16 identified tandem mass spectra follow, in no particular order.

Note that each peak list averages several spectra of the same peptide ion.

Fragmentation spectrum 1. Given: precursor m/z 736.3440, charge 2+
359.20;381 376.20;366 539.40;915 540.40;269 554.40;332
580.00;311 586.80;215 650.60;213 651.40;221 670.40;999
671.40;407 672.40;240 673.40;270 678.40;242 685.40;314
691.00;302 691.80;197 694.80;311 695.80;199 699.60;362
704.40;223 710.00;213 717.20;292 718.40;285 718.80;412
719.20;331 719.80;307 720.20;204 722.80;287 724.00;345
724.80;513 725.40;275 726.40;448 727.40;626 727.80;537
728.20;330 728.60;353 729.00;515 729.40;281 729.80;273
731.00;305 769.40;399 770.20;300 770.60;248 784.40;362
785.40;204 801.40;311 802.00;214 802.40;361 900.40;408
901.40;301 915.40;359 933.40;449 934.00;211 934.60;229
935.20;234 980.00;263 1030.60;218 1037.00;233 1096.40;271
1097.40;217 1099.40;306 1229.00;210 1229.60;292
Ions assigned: y3+ 376.20 | y4+ 539.40 | y5+ 670.40 | y6+ 769.40 | y7+ 900.40 | y9++ 580.00 | y10+ 1229.60 | b7+ 802.40 | b8+ 933.40 | b9+ 1096.40 | b7-H2O+ 784.40 | b8-H2O+ 915.40 | precursor-H2O++ 727.40 | y4+ 13C 540.40 | y5+ 13C 671.40 | b7-H2O+ 13C 785.40 | y7+ 13C 901.40 | b9+ 13C 1097.40
Peptide candidates:
* EIAEEMVMYQTK: very high
Theoretical neutral mass: 1470.6735 Da; Cleavages seen: 7 of 11

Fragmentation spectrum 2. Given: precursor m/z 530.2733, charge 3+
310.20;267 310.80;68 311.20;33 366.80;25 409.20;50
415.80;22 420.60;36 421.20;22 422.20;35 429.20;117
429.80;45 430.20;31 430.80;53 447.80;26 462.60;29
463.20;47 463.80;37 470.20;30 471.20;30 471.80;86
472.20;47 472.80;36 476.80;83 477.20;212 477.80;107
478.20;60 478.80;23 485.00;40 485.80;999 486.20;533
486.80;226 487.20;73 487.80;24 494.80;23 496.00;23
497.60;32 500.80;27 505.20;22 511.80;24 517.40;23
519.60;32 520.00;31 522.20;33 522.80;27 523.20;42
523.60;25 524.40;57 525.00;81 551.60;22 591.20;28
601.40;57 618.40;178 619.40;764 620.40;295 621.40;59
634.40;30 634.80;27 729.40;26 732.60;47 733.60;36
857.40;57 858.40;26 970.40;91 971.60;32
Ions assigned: y3+ 409.20 | y5+ 619.40 | y5++ 310.20 | y6++ 366.80 | y7++ 430.80 | y8++ 494.80 | b4+ 470.20 | b6+ 729.40 | b7+ 857.40 | b7++ 429.20 | b8+ 970.40 | b8++ 485.80 | b8-H2O++ 476.80 | y5+ 13C 620.40 | b7+ 13C 858.40
Peptide candidates:
* HNAFMQQLPLSFR: very high
Theoretical neutral mass: 1587.7980 Da; Cleavages seen: 6 of 12; Protein: UPF0462 protein C4orf33 homolog (zgc:77739, Q6P2T7); Position in protein: 94-106; Organism: Danio rerio

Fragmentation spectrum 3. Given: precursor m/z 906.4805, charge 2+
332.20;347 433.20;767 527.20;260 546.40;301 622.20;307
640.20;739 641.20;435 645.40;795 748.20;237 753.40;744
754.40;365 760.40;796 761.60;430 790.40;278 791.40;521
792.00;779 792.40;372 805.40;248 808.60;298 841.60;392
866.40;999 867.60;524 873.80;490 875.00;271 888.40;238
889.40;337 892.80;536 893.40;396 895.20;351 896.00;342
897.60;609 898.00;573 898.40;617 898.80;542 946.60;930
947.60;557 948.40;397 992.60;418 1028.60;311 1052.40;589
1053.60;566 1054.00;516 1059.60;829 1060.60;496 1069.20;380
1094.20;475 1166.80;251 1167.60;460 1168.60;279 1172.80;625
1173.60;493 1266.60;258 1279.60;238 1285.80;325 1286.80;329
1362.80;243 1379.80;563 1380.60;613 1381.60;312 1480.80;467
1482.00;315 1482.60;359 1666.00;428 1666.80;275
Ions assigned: y3+ 332.20 | y4+ 433.20 | y5+ 546.40 | y6+ 645.40 | y7+ 760.40 | y8+ 946.60 | y9+ 1059.60 | y10+ 1172.80 | y11+ 1285.80 | y14++ 791.40 | b5+ 527.20 | b6+ 640.20 | b7+ 753.40 | b8+ 866.40 | b9+ 1052.40 | b10+ 1167.60 | b11+ 1266.60 | b12+ 1379.80 | b13+ 1480.80 | b15+ 1666.00 | b6-H2O+ 622.20 | b12-NH3+ 1362.80 | precursor-H2O++ 897.60 | b7+ 13C 754.40 | y7+ 13C 761.60 | b8+ 13C 867.60 | y8+ 13C 947.60 | y9+ 13C 1060.60 | b10+ 13C 1168.60 | y11+ 13C 1286.80 | b13+ 13C 1482.00 | b15+ 13C 1666.80
Peptide candidates:
* DDPQAIIIWDVLTGQK: very high
Theoretical neutral mass: 1810.9465 Da; Cleavages seen: 11 of 15

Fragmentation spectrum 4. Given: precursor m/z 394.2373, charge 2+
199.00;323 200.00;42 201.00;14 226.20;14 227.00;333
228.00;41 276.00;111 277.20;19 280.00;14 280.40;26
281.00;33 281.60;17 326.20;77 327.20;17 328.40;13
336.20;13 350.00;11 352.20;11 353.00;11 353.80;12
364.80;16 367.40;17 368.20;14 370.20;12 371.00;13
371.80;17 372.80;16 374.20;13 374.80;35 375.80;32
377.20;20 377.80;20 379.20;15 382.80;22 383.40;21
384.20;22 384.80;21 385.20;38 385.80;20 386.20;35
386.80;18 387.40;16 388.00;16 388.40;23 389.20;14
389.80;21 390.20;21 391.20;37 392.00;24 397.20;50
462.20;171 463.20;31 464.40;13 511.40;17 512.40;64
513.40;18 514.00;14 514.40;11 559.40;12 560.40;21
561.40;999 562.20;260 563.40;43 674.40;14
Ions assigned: y2+ 276.00 | y3+ 391.20 | y4+ 462.20 | y5+ 561.40 | b2+ 227.00 | b3+ 326.20 | b4+ 397.20 | b5+ 512.40 | a2+ 199.00 | y4+ 13C 463.20 | b5+ 13C 513.40
Peptide candidates:
* LIVADTR: very high
Theoretical neutral mass: 786.4600 Da; Cleavages seen: 4 of 6

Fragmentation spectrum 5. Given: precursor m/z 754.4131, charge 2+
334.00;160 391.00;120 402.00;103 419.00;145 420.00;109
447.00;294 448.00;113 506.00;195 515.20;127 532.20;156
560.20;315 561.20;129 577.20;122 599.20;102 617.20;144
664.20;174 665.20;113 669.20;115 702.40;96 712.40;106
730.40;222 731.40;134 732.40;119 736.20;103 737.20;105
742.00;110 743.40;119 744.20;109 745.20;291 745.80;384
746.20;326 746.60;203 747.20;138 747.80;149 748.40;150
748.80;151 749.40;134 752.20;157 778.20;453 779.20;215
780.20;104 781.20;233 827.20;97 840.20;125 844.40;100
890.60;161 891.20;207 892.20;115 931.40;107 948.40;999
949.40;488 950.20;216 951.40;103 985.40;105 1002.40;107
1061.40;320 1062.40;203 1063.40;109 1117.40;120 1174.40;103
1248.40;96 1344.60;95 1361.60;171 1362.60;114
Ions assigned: y3+ 391.00 | y4+ 506.00 | y5+ 577.20 | y6+ 664.20 | y7+ 778.20 | y8+ 891.20 | y9+ 948.40 | y10+ 1061.40 | y11+ 1174.40 | y12++ 669.20 | b3+ 334.00 | b4+ 447.00 | b5+ 560.20 | b6+ 617.20 | b7+ 730.40 | b8+ 844.40 | b9+ 931.40 | b10+ 1002.40 | b11+ 1117.40 | b12+ 1248.40 | b13+ 1361.60 | b6-H2O+ 599.20 | b10-NH3+ 985.40 | b13-NH3+ 1344.60 | a5+ 532.20 | precursor-H2O++ 745.80 | precursor-NH3++ 746.20 | b4+ 13C 448.00 | b5+ 13C 561.20 | b7+ 13C 731.40 | y7+ 13C 779.20 | y8+ 13C 892.20 | y9+ 13C 949.40 | y10+ 13C 1062.40 | b13+ 13C 1362.60
Peptide candidates:
* IGYLLGLNSADMLK: very high
Theoretical neutral mass: 1506.8116 Da; Cleavages seen: 12 of 13

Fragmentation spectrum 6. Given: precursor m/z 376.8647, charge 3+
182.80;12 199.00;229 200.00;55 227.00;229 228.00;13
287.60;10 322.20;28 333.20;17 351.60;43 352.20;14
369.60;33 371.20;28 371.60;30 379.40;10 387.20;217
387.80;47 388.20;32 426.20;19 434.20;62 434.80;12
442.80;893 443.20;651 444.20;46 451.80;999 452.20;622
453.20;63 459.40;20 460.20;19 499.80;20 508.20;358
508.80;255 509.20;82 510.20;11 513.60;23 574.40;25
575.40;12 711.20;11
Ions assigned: y2+ 322.20 | y3+ 459.40 | y4+ 574.40 | y5++ 351.60 | y6++ 387.20 | y7++ 451.80 | y8++ 508.20 | b2+ 227.00 | y7-H2O++ 442.80 | a2+ 199.00 | precursor-H2O+++ 371.20 | y4+ 13C 575.40
Peptide candidates:
* LLEAQDHFR: very high
Theoretical neutral mass: 1127.5724 Da; Cleavages seen: 7 of 8

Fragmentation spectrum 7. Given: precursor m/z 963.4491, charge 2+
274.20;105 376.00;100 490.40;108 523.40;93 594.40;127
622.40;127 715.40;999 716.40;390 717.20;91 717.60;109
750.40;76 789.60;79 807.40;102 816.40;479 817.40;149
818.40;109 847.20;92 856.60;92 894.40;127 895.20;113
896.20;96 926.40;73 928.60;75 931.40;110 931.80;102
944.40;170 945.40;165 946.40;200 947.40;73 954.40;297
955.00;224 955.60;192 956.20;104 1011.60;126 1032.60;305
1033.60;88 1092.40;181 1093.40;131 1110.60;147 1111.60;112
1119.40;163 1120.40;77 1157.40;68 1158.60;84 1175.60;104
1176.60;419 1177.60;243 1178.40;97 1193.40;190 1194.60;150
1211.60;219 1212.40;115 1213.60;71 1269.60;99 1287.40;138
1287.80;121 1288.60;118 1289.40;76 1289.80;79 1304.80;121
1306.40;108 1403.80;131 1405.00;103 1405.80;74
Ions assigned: y2+ 274.20 | y4+ 490.40 | y6+ 715.40 | y7+ 816.40 | y9+ 1032.60 | y10+ 1119.40 | y11+ 1176.60 | y12+ 1304.80 | y13+ 1403.80 | b4+ 523.40 | b5+ 622.40 | b6+ 750.40 | b7+ 807.40 | b8+ 894.40 | b10+ 1110.60 | b11+ 1211.60 | y8-NH3+ 928.60 | y11-H2O+ 1158.60 | b7-H2O+ 789.60 | b10-H2O+ 1092.40 | a5+ 594.40 | precursor-H2O++ 954.40 | y6+ 13C 716.40 | y7+ 13C 817.40 | y9+ 13C 1033.60 | b10-H2O+ 13C 1093.40 | b10+ 13C 1111.60 | y10+ 13C 1120.40 | y11+ 13C 1177.60 | b11+ 13C 1212.40 | y13+ 13C 1405.00
Peptide candidates:
* M[+15.9949]LDFVQGSSETPQTDVR: very high
Theoretical neutral mass: 1924.8837 Da; Cleavages seen: 9 of 16

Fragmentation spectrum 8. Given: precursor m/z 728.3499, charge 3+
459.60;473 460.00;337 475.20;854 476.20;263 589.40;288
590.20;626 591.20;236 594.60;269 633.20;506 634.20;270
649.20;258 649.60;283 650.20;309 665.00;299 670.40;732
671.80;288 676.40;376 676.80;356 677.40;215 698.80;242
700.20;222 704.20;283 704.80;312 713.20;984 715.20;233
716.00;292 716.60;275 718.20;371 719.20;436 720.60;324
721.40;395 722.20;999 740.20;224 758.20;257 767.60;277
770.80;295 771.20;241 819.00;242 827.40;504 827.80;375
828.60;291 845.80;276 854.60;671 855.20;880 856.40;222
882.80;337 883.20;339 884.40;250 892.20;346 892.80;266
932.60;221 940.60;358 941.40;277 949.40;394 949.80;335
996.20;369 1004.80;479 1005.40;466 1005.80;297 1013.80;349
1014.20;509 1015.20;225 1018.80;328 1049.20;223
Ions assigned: y4+ 475.20 | y5+ 590.20 | y6+ 718.20 | y11++ 649.60 | y12++ 713.20 | y13++ 770.80 | y14++ 827.40 | y15++ 892.20 | y16++ 949.40 | y17++ 1014.20 | b7+ 758.20 | b11++ 633.20 | b12++ 676.80 | b15++ 855.20 | b18++ 1018.80 | b7-H2O+ 740.20 | y4+ 13C 476.20 | y5+ 13C 591.20
Peptide candidates:
* GVEDELDKYSESLKDAQEK: very high
Theoretical neutral mass: 2182.0277 Da; Cleavages seen: 13 of 18

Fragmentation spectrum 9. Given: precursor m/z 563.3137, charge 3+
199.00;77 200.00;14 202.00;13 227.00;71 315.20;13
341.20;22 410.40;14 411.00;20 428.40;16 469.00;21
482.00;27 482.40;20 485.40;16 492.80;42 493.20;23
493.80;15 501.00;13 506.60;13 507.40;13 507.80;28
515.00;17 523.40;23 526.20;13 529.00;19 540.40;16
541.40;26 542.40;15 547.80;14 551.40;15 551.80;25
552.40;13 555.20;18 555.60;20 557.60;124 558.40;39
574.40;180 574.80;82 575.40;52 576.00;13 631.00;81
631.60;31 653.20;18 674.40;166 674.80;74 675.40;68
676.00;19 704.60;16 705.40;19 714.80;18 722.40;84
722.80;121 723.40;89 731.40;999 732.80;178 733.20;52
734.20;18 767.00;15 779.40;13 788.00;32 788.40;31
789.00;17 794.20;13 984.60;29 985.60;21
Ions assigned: y9+ 984.60 | y9++ 492.80 | y10++ 574.40 | y11++ 631.00 | y12++ 674.40 | y13++ 731.40 | y14++ 788.00 | b3+ 341.20 | b5+ 541.40 | y13-H2O++ 722.40 | b5-H2O+ 523.40 | precursor-H2O+++ 557.60 | y9+ 13C 985.60
Peptide candidates:
* LINSLYPSGEEPIKK: very high
Theoretical neutral mass: 1686.9192 Da; Cleavages seen: 6 of 14

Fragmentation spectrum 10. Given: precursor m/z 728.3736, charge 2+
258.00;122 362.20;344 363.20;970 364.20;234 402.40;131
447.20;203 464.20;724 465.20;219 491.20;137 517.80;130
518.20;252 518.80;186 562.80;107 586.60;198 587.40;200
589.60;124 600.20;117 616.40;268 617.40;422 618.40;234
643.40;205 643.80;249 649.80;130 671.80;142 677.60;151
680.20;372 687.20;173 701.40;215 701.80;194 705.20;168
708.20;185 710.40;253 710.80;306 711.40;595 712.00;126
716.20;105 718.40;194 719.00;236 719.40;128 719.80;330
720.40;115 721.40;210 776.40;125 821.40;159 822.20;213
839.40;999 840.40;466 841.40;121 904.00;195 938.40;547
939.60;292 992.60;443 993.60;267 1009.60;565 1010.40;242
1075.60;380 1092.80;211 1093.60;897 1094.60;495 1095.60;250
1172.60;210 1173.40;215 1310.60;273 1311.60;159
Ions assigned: y3+ 363.20 | y4+ 464.20 | y7+ 839.40 | y8+ 938.40 | y9+ 1009.60 | y10+ 1172.60 | y11++ 643.40 | b4+ 447.20 | b5+ 518.20 | b6+ 617.40 | b9+ 992.60 | b10+ 1093.60 | y7-H2O+ 821.40 | b10-H2O+ 1075.60 | precursor-H2O++ 719.80 | y3+ 13C 364.20 | y4+ 13C 465.20 | y7+ 13C 840.40 | y8+ 13C 939.60 | b9+ 13C 993.60 | y9+ 13C 1010.40 | b10+ 13C 1094.60
Peptide candidates:
* GILYAVDM[+15.9949]LTSEK: very high
Theoretical neutral mass: 1454.7327 Da; Cleavages seen: 7 of 12

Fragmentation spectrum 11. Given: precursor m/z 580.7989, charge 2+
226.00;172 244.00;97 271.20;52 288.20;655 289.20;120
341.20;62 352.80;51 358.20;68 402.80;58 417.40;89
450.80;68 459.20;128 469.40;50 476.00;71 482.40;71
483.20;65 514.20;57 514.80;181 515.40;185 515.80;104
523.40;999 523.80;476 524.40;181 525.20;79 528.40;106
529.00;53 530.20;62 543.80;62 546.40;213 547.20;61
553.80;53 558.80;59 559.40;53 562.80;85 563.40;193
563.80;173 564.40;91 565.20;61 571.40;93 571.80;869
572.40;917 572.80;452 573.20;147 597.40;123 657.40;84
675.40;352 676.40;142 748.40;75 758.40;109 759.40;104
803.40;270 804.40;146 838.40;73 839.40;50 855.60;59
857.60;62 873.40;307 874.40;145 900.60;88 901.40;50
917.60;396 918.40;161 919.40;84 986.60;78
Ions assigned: y2+ 288.20 | y3+ 417.40 | y4+ 546.40 | y5+ 675.40 | y6+ 803.40 | y7+ 917.60 | y7++ 459.20 | y8++ 523.40 | b3+ 358.20 | b7+ 873.40 | b8+ 986.60 | y2-NH3+ 271.20 | y5-H2O+ 657.40 | b3-NH3+ 341.20 | b4-NH3+ 469.40 | b5-H2O+ 597.40 | precursor-H2O++ 571.80 | y5+ 13C 676.40 | y6+ 13C 804.40 | b7+ 13C 874.40 | y7+ 13C 918.40
Peptide candidates:
* DKNKEEELR: very high
Theoretical neutral mass: 1159.5833 Da; Cleavages seen: 8 of 8

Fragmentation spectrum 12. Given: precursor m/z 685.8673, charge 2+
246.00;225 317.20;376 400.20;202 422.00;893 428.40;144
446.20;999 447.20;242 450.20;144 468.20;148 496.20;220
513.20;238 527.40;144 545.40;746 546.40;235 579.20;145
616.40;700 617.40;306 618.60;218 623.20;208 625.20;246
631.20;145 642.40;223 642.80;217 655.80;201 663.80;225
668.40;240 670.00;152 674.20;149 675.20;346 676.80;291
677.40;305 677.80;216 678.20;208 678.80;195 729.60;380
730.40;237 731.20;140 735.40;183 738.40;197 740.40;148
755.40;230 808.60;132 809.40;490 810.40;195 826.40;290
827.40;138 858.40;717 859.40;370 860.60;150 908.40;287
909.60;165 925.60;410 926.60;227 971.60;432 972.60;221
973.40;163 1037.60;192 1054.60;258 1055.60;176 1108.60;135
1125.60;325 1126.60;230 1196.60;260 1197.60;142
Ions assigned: y2+ 246.00 | y3+ 317.20 | y4+ 446.20 | y5+ 545.40 | y6+ 616.40 | y7+ 729.60 | y8+ 858.40 | y9+ 971.60 | b4+ 400.20 | b5+ 513.20 | b6+ 642.40 | b7+ 755.40 | b8+ 826.40 | b9+ 925.60 | b10+ 1054.60 | b11+ 1125.60 | b12+ 1196.60 | y5-H2O+ 527.40 | b5-NH3+ 496.20 | b7-NH3+ 738.40 | b9-NH3+ 908.40 | b10-NH3+ 1037.60 | b11-NH3+ 1108.60 | precursor-H2O++ 676.80 | y4+ 13C 447.20 | y5+ 13C 546.40 | y6+ 13C 617.40 | b8+ 13C 827.40 | y8+ 13C 859.40 | b9-NH3+ 13C 909.60 | b9+ 13C 926.60 | y9+ 13C 972.60 | b10+ 13C 1055.60 | b11+ 13C 1126.60 | b12+ 13C 1197.60
Peptide candidates:
* DGNLLELAVEAAR: very high
Theoretical neutral mass: 1369.7201 Da; Cleavages seen: 9 of 12

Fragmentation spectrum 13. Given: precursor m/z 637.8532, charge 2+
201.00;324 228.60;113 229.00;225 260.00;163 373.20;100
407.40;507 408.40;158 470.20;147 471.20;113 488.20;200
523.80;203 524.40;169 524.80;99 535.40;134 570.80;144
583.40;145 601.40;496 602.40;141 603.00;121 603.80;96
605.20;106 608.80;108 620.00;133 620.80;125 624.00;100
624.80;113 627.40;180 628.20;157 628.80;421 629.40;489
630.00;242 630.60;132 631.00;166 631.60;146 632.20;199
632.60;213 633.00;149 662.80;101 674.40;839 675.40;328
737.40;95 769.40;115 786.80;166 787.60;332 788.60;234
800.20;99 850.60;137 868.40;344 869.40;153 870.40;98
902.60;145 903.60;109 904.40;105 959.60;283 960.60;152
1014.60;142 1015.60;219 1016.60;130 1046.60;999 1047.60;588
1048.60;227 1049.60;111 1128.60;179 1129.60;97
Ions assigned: y3+ 407.40 | y6+ 674.40 | y7+ 787.60 | y8+ 902.60 | y9+ 959.60 | y10+ 1046.60 | y10++ 523.80 | b2+ 229.00 | b4+ 373.20 | b5+ 488.20 | b6+ 601.40 | b8+ 769.40 | b9+ 868.40 | b10+ 1015.60 | b11+ 1128.60 | b5-H2O+ 470.20 | a2+ 201.00 | precursor-H2O++ 628.80 | y3+ 13C 408.40 | b6+ 13C 602.40 | y6+ 13C 675.40 | b9+ 13C 869.40 | y9+ 13C 960.60 | b10+ 13C 1016.60 | y10+ 13C 1047.60 | b11+ 13C 1129.60
Peptide candidates:
* DISGDLPAVFIK: very high
Theoretical neutral mass: 1273.6918 Da; Cleavages seen: 9 of 11

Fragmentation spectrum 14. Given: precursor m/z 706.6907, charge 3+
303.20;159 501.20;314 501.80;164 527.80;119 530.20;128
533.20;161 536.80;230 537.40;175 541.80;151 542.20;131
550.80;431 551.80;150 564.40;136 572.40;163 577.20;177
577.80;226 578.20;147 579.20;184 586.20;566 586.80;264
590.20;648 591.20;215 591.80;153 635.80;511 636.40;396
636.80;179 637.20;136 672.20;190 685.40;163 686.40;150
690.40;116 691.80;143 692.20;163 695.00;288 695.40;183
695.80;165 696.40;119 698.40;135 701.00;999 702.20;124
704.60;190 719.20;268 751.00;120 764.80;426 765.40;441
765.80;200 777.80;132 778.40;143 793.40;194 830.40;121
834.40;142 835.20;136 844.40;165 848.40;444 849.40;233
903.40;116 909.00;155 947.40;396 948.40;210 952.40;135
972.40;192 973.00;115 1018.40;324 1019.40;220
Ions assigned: y2+ 303.20 | y4+ 533.20 | y5+ 590.20 | y6+ 719.20 | y7+ 848.40 | y8+ 947.40 | y9+ 1018.40 | y14++ 777.80 | y15++ 834.40 | y16++ 903.40 | y17++ 952.40 | b9++ 501.20 | b10++ 550.80 | b11++ 586.20 | b12++ 635.80 | b14++ 764.80 | b15++ 793.40 | b16++ 844.40 | b18++ 972.40 | y5+ 13C 591.20 | y7+ 13C 849.40 | y8+ 13C 948.40 | y9+ 13C 1019.40
Peptide candidates:
* LTVHLGEHNVAVEEGTEQR: very high
Theoretical neutral mass: 2117.0501 Da; Cleavages seen: 14 of 18

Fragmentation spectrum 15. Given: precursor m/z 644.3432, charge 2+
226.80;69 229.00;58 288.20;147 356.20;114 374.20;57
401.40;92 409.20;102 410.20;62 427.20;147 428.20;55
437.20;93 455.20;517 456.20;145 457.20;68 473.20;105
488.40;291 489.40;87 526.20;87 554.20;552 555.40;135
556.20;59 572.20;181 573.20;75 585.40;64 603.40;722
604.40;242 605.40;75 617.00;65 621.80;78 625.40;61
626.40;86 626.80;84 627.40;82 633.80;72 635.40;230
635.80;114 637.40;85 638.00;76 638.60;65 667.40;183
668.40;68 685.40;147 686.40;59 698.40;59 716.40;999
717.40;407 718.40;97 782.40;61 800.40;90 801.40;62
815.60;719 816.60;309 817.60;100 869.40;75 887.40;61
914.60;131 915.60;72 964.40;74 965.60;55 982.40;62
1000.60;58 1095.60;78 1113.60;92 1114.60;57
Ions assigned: y2+ 288.20 | y3+ 401.40 | y4+ 488.40 | y5+ 603.40 | y6+ 716.40 | y7+ 815.60 | y8+ 914.60 | b3+ 374.20 | b4+ 473.20 | b5+ 572.20 | b6+ 685.40 | b7+ 800.40 | b8+ 887.40 | b9+ 1000.60 | b10+ 1113.60 | y5-H2O+ 585.40 | y6-H2O+ 698.40 | b3-H2O+ 356.20 | b4-H2O+ 455.20 | b5-H2O+ 554.20 | b6-H2O+ 667.40 | b7-H2O+ 782.40 | b8-H2O+ 869.40 | b10-H2O+ 1095.60 | precursor-H2O++ 635.40 | b4-H2O+ 13C 456.20 | y4+ 13C 489.40 | b5+ 13C 573.20 | y5+ 13C 604.40 | b6-H2O+ 13C 668.40 | b6+ 13C 686.40 | y6+ 13C 717.40 | y7+ 13C 816.60 | y8+ 13C 915.60 | b10+ 13C 1114.60
Peptide candidates:
* EDEVVLDSILR: very high
Theoretical neutral mass: 1286.6718 Da; Cleavages seen: 8 of 10

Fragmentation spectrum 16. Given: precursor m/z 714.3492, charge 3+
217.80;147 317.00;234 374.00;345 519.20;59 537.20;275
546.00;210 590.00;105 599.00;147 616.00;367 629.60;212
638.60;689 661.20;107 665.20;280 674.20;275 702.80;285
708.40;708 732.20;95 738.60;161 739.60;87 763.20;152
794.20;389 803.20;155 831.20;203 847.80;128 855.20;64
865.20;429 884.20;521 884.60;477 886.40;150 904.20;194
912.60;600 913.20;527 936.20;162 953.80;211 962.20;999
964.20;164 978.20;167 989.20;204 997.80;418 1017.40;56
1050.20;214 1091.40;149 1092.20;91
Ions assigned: y2+ 217.80 | y3+ 317.00 | y4+ 374.00 | y6+ 665.20 | y7+ 794.20 | y8+ 865.20 | y9+ 936.20 | y10+ 1050.20 | y14++ 763.20 | b5+ 616.00 | b7+ 831.20 | b8+ 978.20 | b9+ 1091.40 | b9++ 546.00 | b11++ 638.60 | b12++ 674.20 | b13++ 738.60 | b15++ 884.20 | b16++ 912.60 | b17++ 962.20 | b18++ 997.80 | y5-H2O+ 519.20 | b5-NH3+ 599.00 | b11-H2O++ 629.60 | y5+ or b9-H2O++ 537.20 | a7+ or b14++ 803.20 | precursor-H2O+++ 708.40
Peptide candidates:
* QMEQVSQFLNAAEQYGVAK: very high
Theoretical neutral mass: 2140.0259 Da; Cleavages seen: 12 of 18

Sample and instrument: This sample is of Danio rerio origin. Fragmentation technique: CID. Low-resolution MS/MS; allow 0.5 m/z on fragment masses.